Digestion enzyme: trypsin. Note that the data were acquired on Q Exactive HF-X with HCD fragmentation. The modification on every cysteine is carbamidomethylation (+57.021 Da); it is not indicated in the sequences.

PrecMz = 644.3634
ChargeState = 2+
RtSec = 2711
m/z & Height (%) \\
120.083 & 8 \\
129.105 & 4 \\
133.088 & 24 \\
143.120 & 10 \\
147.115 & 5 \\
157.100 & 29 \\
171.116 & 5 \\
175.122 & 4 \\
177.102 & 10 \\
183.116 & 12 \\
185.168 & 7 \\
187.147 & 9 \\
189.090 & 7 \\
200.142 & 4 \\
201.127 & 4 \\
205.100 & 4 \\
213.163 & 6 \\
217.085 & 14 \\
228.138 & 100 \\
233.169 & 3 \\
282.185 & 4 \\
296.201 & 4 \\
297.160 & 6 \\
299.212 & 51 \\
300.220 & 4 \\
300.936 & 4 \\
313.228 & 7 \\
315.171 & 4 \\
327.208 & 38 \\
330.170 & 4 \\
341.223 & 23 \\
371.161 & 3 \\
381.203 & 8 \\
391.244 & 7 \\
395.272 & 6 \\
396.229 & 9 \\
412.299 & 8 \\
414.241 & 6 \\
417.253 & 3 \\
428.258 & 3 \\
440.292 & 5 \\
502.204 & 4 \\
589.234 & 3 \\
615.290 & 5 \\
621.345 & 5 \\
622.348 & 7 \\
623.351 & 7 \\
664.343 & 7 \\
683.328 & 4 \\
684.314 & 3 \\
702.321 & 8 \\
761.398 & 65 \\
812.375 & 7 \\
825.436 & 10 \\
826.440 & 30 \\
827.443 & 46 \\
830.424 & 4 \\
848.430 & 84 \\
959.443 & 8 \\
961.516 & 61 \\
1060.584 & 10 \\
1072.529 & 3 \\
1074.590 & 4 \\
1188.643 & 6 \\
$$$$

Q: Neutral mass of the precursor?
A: Subtract 1.00728 from the m/z and multiply the result by 2: 1286.712 Da.

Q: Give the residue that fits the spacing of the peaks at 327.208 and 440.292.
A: The peaks are 113.084 apart, matching leucine or isoleucine (L/I) with residue mass 113.084.

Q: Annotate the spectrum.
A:
147.115 → y1
391.244 → y3
664.343 → y6
761.398 → y7
381.203 → y7^2+
848.430 → y8
961.516 → y9
1060.584 → y10
1188.643 → y12
157.100 → b2
228.138 → b3
327.208 → b4
440.292 → b5
830.424 → y8-H2O
129.105 → a2
200.142 → a3
299.212 → a4
412.299 → a5
143.120 → internal AV-CO
171.116 → internal AV
183.116 → internal IS-H2O
185.168 → internal VI-CO
189.090 → internal SE-CO
201.127 → internal IS
213.163 → internal VI
217.085 → internal SE
341.223 → internal GAVI
371.161 → internal PGSE
502.204 → internal PGSEM
615.290 → internal PGSEML

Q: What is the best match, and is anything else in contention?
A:
  VGAVISPGSEMLK (0.99)

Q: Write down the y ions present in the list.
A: y1, y3, y6, y7, y8, y9, y10 and y12.

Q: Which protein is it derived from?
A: Acyl--CoA ligase (CNY62_06000, A0A1D2KGC6, Brochothrix thermosphacta), residues 87 to 99; number of other genes with the same peptide: 1.

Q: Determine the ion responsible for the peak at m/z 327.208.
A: Peak m/z 327.208 -> b4: the first 4 residues (VGAV), charge 1+.